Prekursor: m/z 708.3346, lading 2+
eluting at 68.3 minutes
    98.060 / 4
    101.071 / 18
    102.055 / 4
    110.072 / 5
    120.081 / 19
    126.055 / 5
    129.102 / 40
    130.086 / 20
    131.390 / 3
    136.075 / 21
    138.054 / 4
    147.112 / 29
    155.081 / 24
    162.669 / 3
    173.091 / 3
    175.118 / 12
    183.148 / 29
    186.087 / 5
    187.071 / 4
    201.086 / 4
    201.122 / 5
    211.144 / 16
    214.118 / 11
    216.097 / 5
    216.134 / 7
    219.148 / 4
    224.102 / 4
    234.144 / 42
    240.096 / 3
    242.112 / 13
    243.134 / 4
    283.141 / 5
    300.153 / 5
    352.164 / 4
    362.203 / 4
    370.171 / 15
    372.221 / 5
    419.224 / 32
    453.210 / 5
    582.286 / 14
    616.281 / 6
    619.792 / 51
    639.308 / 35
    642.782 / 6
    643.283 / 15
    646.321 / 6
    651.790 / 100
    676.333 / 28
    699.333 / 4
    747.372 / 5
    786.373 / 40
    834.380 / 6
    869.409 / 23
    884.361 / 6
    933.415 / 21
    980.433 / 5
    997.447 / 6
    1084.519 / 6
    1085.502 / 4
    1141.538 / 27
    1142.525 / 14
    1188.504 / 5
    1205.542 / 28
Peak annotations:
y1 +K	147.112
y2 +S	234.144
y3 +Q	362.203
y4 +G	419.224
y5 +Y	582.286
y6 +G	639.308
y7 +F	786.373
y8 +M(+15.99)	933.415
y12(2+)	651.790
b2 +LP	211.144
b8	834.380
b9 +Y	997.447
y1-18	129.102
y1-17	130.086
y2-18	216.134
y8-64	869.409
y11-17	1188.504
y12-64(2+)	619.792
y12-18(2+)	642.782
y12-17(2+)	643.283
a2	183.148
p-64(2+)	676.333
p-18(2+)	699.333
internal-PG	155.081
internal-GQ	186.087
internal-SQ	216.097
internal-PGS-18	224.102
internal-PGS	242.112
internal-PGSQ	370.171
immonium Q	101.071
immonium F	120.081
immonium Y	136.075
Proposed sequence: LPGSQM(+15.99)FGYGQSK
Match confidence: 0.99
PTMs: oxidation on M6
Calculated monoisotopic mass: 1414.6551 Da
Explained intensity: 77%
Bonds covered: 10 of 12
Source protein: RNA-binding protein 6 (RBM6, P78332)
Taxon: Homo sapiens
Observed mass: 1414.655 Da

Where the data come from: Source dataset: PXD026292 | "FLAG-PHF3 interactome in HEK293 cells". The sample material stems from Homo sapiens. The sample: strain: HEK293T; material: cells (anti-FLAG immunoprecipitate); time: 48 h after transfection; extract: glycine eluate, trypsin digest. Digestion: trypsin. Instrument = Q Exactive; fragmentation = HCD.